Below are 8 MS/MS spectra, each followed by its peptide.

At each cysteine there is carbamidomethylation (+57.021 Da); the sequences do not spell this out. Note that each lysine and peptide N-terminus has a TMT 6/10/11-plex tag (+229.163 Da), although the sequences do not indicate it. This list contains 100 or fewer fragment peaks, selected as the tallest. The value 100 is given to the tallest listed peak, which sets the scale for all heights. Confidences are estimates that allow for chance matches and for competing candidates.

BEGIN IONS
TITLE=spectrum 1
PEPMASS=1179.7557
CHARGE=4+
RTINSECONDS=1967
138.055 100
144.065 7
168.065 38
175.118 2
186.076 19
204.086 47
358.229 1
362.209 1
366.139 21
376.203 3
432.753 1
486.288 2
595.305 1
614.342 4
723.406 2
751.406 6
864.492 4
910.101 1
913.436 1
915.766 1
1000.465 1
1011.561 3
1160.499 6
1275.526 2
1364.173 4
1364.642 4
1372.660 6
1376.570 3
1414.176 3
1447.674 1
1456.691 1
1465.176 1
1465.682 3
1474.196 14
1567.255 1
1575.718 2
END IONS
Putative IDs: {"QQQHLFGSNVTDCSGNFCLFR with an N-glycan of about 1972 Da, composition not settled": 0.90}
Neutral mass: 4714.994 Da
Ions assigned: 138.055 [ox HexNAc fragment], 204.086 [ox HexNAc], 168.065 [ox HexNAc-2H2O], 366.139 [ox HexHexNAc], 186.076 [ox HexNAc-H2O], 1474.196 [Y1²⁺], 144.065 [ox HexNAc fragment], 751.406 [b4], 1160.499 [y9], 1372.660 [Y0²⁺], 864.492 [b5], 614.342 [b3], 1011.561 [b6], 1376.570 [y11], 376.203 [b4²⁺], 1575.718 [Y2²⁺], 486.288 [b2], 1275.526 [y10], 175.118 [y1], 723.406 [a4], 913.436 [y7], 1000.465 [y8], 358.229 [b1], 432.753 [b5²⁺], 595.305 [y4]

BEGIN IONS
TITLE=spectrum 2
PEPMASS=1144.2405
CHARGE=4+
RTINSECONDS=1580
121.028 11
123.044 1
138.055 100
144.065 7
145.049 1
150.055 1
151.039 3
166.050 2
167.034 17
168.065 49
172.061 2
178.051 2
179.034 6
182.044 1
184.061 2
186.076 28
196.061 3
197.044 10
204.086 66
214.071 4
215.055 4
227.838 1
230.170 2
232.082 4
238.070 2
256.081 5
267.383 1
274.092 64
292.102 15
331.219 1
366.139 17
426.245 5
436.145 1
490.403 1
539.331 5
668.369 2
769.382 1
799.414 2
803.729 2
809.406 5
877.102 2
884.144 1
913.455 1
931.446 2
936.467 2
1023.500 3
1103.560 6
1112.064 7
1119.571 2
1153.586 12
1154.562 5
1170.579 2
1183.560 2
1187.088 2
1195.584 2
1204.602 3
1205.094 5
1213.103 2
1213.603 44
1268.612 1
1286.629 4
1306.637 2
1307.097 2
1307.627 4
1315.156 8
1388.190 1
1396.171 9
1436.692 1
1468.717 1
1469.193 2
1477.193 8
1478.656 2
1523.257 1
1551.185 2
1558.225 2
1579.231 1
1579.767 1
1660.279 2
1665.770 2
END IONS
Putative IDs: {"TN(HexNAc4Hex5Fuc1NeuAc2)ITQEHFSHMELPGPR": 0.90}
Bonds covered: 11 of 16 | Neutral mass: 4572.933 Da | Order not shown by the fragments: N2-I3, T4-Q5, P14-R17
Ions assigned: 138.055 [ox HexNAc fragment], 204.086 [ox HexNAc], 274.092 [ox NeuAc-H2O], 168.065 [ox HexNAc-2H2O], 1213.603 [Y1²⁺], 186.076 [ox HexNAc-H2O], 366.139 [ox HexHexNAc], 292.102 [ox NeuAc], 1396.171 [Y3²⁺], 1315.156 [Y2²⁺], 1477.193 [Y4²⁺], 144.065 [ox HexNAc fragment], 1112.064 [Y0²⁺], 426.245 [y4], 809.406 [Y1³⁺], 539.331 [y5], 1307.627 [y11], 1286.629 [Y1+Fuc²⁺], 1023.500 [y9], 1558.225 [Y5²⁺], 230.170 [tag ion], 799.414 [y7], 877.102 [Y2³⁺], 1665.770 [y14], 1170.579 [y10], 668.369 [y6], 936.467 [y8], 331.219 [b1], 1388.190 [Y2+Fuc²⁺], 1436.692 [y12], 769.382 [b11-H2O²⁺]

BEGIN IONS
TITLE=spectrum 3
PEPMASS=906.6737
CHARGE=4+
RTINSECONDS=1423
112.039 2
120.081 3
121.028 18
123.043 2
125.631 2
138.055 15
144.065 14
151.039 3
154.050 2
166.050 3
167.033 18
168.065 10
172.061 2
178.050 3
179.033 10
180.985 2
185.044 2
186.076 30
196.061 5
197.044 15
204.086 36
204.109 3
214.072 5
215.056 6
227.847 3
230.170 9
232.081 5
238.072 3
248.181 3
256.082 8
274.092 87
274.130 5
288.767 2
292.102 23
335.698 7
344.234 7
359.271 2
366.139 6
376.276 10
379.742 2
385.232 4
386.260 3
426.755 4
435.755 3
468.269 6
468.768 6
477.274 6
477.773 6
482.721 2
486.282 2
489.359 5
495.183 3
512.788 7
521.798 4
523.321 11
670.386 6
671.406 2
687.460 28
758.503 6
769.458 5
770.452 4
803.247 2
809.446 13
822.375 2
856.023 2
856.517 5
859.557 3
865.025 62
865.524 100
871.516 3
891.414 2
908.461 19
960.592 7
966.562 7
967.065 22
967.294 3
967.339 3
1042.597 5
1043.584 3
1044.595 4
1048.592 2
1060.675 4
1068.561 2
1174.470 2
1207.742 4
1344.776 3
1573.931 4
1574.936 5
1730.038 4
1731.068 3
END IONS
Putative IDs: {"GVHFVTTAPTLK plus O-linked sugar of composition HexNAc2Hex2NeuAc4 (+1894.646 Da), site not determined": 0.90}
Neutral mass: 3622.666 Da
Ions assigned: 865.524 [Y0²⁺ isotope], 274.092 [ox NeuAc-H2O], 865.025 [Y0²⁺], 204.086 [ox HexNAc], 186.076 [ox HexNAc-H2O], 687.460 [y4], 292.102 [ox NeuAc], 138.055 [ox HexNAc fragment], 144.065 [ox HexNAc fragment], 523.321 [b3], 376.276 [y1], 168.065 [ox HexNAc-2H2O], 230.170 [tag ion], 966.562 [Y1²⁺], 344.234 [y4²⁺], 960.592 [y7], 335.698 [b4²⁺], 512.788 [b8-H2O²⁺], 670.386 [b4], 477.773 [b7-H2O²⁺ isotope], 758.503 [y5], 477.274 [b7-H2O²⁺], 366.139 [ox HexHexNAc], 769.458 [b5], 1042.597 [b8], 489.359 [y2], 426.755 [b6-H2O²⁺], 385.232 [b5²⁺], 521.798 [b8²⁺], 120.081 [F immonium], 435.755 [b6²⁺], 386.260 [b2], 486.282 [b7²⁺]

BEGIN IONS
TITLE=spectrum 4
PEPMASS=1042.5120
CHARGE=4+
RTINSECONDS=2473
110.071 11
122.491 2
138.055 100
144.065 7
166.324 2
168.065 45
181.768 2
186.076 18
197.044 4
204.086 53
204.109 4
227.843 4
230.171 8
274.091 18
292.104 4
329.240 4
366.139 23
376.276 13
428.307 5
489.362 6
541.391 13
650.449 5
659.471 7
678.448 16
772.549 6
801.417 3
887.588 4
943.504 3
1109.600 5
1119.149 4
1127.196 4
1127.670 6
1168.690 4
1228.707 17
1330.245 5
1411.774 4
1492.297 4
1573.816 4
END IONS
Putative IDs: {"VVLHPN(HexNAc4Hex5NeuAc1)YSQVDIGLIK": 0.90}
Bonds covered: 9 of 15 | Neutral mass: 4166.019 Da | Order not shown by the fragments: P5-V10, G13-L14
Ions assigned: 138.055 [ox HexNAc fragment], 204.086 [ox HexNAc], 168.065 [ox HexNAc-2H2O], 366.139 [ox HexHexNAc], 274.091 [ox NeuAc-H2O], 186.076 [ox HexNAc-H2O], 1228.707 [Y1²⁺], 678.448 [b4], 541.391 [b3], 376.276 [y1], 110.071 [H immonium], 230.171 [tag ion], 659.471 [y4], 144.065 [ox HexNAc fragment], 489.362 [y2], 772.549 [y5], 1330.245 [Y2²⁺], 428.307 [b2], 292.104 [ox NeuAc], 887.588 [y6], 1492.297 [Y4²⁺], 329.240 [b1]

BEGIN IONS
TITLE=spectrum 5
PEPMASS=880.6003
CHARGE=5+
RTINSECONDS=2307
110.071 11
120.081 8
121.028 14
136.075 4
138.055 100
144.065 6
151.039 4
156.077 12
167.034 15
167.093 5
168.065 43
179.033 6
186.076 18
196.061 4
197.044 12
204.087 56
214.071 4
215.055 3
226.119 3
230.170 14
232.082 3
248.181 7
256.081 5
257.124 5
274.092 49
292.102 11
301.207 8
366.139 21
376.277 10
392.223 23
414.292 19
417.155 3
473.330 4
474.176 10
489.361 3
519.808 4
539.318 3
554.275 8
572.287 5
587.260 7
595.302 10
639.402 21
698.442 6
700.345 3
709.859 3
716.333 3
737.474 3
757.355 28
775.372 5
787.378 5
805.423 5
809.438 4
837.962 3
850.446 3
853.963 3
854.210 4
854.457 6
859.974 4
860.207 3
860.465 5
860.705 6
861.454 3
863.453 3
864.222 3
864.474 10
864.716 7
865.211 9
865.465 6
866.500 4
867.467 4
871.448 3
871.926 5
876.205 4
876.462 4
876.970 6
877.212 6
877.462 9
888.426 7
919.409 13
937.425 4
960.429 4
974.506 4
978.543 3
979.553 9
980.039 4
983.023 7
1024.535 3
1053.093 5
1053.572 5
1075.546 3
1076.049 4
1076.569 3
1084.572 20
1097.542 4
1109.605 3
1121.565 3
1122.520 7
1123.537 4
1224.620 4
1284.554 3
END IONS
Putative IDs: {"ALPQPQNVTSLLGCTH, glycosylated (about 2434 Da of glycan, composition uncertain)": 0.90}
Neutral mass: 4397.965 Da
Ions assigned: 138.055 [ox HexNAc fragment], 204.087 [ox HexNAc], 274.092 [ox NeuAc-H2O], 168.065 [ox HexNAc-2H2O], 366.139 [ox HexHexNAc], 639.402 [b4], 1084.572 [Y1²⁺], 414.292 [b2], 186.076 [ox HexNAc-H2O], 230.170 [tag ion], 156.077 [y1], 110.071 [H immonium], 292.102 [ox NeuAc], 474.176 [y4], 301.207 [b1], 888.426 [y8], 587.260 [y5], 983.023 [Y0²⁺], 144.065 [ox HexNAc fragment], 257.124 [y2], 787.378 [y7], 417.155 [y3], 226.119 [int PQ], 700.345 [y6]

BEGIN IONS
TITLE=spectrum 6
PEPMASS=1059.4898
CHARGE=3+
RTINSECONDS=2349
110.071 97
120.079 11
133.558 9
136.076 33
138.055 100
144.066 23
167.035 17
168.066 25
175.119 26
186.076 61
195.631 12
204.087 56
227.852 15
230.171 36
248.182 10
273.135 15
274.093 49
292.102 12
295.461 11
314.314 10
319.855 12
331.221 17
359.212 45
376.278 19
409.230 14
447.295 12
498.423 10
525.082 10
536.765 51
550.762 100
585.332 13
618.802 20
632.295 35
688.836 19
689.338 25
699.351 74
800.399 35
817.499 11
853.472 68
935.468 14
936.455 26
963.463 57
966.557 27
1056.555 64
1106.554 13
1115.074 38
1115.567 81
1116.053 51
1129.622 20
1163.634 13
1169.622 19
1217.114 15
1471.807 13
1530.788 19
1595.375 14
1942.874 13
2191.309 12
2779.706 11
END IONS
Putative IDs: {"EPQDTYHYLPFSLPHR and O-linked sugar of composition HexNAc1Hex1NeuAc2 (+947.323 Da), position not fixed by the fragments": 0.90}
Neutral mass: 3175.448 Da
Ions assigned: 138.055 [ox HexNAc fragment], 550.762 [b7²⁺], 110.071 [H immonium], 1115.567 [Y0²⁺ isotope], 699.351 [b4], 853.472 [y7], 186.076 [ox HexNAc-H2O], 963.463 [b6], 204.087 [ox HexNAc], 274.093 [ox NeuAc-H2O], 359.212 [b1], 1115.074 [Y0²⁺], 230.171 [tag ion], 800.399 [b5], 632.295 [b8²⁺], 136.076 [Y immonium], 966.557 [y8], 175.119 [y1], 689.338 [b9²⁺ isotope], 168.066 [ox HexNAc-2H2O], 144.066 [ox HexNAc fragment], 1129.622 [y9], 688.836 [b9²⁺], 1530.788 [y12], 331.221 [a1], 935.468 [a6], 409.230 [y3], 292.102 [ox NeuAc], 120.079 [F immonium]

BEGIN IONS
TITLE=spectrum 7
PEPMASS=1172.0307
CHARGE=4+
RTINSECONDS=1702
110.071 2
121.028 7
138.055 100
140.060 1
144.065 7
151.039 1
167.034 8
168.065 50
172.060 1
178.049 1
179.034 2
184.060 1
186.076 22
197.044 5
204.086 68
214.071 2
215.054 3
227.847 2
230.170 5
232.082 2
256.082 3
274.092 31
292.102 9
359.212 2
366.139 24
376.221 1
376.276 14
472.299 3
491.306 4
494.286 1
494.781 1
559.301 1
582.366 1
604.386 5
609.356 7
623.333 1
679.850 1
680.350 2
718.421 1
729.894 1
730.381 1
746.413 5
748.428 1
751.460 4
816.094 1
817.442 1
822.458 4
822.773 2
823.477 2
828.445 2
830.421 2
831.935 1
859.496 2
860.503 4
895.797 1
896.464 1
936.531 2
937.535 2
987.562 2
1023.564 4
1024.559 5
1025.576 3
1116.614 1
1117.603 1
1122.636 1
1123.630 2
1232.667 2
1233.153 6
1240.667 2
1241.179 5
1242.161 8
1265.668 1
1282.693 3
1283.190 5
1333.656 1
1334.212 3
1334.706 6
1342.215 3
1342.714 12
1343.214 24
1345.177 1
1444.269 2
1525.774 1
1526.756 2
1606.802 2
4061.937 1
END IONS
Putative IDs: {"ELHHLQEQN(HexNAc4Hex5NeuAc2)VSNAFLDK": 0.90}
Bonds covered: 14 of 16 | Neutral mass: 4684.094 Da | Order not shown by the fragments: Q8-N9, N12-A13
Ions assigned: 138.055 [ox HexNAc fragment], 204.086 [ox HexNAc], 168.065 [ox HexNAc-2H2O], 274.092 [ox NeuAc-H2O], 366.139 [ox HexHexNAc], 186.076 [ox HexNAc-H2O], 376.276 [y1], 292.102 [ox NeuAc], 144.065 [ox HexNAc fragment], 609.356 [b3], 746.413 [b4], 230.170 [tag ion], 1241.179 [Y0²⁺ isotope], 604.386 [y3], 1024.559 [y7 isotope], 491.306 [y2], 1023.564 [y7], 751.460 [y4], 1342.215 [Y1²⁺], 472.299 [b2], 859.496 [b5], 1240.667 [Y0²⁺], 680.350 [b9²⁺ isotope], 987.562 [b6], 359.212 [b1], 110.071 [H immonium], 936.531 [y6], 718.421 [a4], 494.286 [b6²⁺], 1116.614 [b7], 679.850 [b9²⁺], 1122.636 [y8]

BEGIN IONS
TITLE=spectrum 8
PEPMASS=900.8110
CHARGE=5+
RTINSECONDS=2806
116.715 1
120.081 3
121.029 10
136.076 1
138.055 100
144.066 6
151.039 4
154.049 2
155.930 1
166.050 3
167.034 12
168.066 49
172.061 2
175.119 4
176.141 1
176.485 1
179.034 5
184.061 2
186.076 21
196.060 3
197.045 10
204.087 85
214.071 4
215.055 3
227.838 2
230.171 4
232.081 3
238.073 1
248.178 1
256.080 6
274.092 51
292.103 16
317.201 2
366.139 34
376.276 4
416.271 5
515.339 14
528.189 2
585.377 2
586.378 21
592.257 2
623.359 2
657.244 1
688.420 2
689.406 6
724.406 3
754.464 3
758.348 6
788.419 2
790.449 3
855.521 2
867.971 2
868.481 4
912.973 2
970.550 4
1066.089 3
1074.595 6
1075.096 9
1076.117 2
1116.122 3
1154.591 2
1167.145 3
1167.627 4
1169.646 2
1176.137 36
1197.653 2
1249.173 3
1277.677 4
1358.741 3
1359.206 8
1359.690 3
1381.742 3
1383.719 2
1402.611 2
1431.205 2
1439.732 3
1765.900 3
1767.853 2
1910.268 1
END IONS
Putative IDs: {"SVVAPATDGGLN(HexNAc4Hex5Fuc1NeuAc2)LTSTFLR isolated at M+1": 0.90}
Bonds covered: 11 of 18 | Neutral mass: 4499.019 Da (M+1 peak) | Order not shown by the fragments: P5-A6, G9-L11, N12-L13, S15-L18
Ions assigned: 138.055 [ox HexNAc fragment], 204.087 [ox HexNAc], 274.092 [ox NeuAc-H2O], 168.066 [ox HexNAc-2H2O], 1176.137 [Y1²⁺], 366.139 [ox HexHexNAc], 586.378 [b4], 186.076 [ox HexNAc-H2O], 292.103 [ox NeuAc], 515.339 [b3], 1075.096 [Y0²⁺ isotope], 144.066 [ox HexNAc fragment], 1074.595 [Y0²⁺], 416.271 [b2], 970.550 [b8], 230.171 [tag ion], 1277.677 [Y2²⁺], 175.119 [y1], 1439.732 [Y4²⁺], 120.081 [F immonium], 724.406 [y6], 754.464 [b6], 1249.173 [Y1+Fuc²⁺], 623.359 [y5], 855.521 [b7], 1197.653 [b11], 317.201 [b1], 528.189 [ox Hex2HexNAc], 657.244 [ox HexHexNAcNeuAc]

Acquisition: The specimen is from Homo sapiens. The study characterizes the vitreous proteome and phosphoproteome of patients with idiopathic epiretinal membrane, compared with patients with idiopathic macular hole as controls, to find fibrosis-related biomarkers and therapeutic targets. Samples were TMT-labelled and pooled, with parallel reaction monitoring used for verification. Sample details: material: vitreous humor. Digestion enzyme: trypsin. How were the spectra acquired? On Orbitrap Exploris 480, using HCD.